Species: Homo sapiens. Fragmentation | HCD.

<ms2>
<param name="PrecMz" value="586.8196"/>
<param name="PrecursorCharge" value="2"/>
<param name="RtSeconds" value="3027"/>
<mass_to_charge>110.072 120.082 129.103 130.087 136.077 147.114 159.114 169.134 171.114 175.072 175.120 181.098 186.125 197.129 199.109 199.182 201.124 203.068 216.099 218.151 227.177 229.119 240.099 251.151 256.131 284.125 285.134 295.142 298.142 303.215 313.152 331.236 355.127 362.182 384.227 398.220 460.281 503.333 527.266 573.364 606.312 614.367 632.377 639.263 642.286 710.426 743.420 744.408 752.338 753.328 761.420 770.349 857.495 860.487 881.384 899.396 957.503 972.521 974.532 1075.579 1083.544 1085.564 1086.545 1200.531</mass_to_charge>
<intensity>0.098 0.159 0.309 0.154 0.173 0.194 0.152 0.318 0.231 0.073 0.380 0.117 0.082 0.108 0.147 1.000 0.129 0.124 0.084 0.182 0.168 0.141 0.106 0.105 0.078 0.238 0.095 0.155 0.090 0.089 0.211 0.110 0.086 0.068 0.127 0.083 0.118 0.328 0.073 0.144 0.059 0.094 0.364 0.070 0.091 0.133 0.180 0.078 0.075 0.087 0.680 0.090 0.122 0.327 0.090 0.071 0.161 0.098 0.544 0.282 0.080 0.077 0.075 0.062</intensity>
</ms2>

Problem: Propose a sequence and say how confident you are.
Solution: PTNVEESLKR
ID confidence: very high, 99%

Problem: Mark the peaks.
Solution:
y1: 175.120
y2: 303.215
y4: 503.333
y5: 632.377
y6: 761.420
y7: 860.487
y8: 974.532
y9: 1075.579
b2: 199.109
b3: 313.152
y5-H2O: 614.367
y8-NH3: 957.503
b2-H2O: 181.098
b3-H2O: 295.142
a2: 171.114

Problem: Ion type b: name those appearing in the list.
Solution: b2 and b3.